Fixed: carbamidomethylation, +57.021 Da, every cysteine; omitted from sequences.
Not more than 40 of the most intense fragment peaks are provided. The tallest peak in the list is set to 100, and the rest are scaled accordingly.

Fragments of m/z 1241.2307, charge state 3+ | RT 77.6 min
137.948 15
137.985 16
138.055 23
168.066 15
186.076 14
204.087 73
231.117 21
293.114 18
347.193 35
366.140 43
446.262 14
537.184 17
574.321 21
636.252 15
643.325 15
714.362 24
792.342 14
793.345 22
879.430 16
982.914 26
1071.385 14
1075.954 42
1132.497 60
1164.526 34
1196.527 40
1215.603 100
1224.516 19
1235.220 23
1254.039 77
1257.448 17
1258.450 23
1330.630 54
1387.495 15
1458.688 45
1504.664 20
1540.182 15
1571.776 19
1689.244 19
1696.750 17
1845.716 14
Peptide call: unknown
Precursor neutral mass: 3720.670 Da

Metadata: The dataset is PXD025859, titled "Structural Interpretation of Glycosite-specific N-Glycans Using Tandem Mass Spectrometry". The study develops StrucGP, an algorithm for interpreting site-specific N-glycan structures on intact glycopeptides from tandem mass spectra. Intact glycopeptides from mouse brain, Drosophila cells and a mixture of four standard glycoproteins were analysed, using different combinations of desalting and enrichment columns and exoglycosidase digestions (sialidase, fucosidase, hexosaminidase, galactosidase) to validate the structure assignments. Proteins were subjected to digestion with trypsin. The mass spectrometer used was Orbitrap Fusion Lumos, with HCD as the fragmentation method.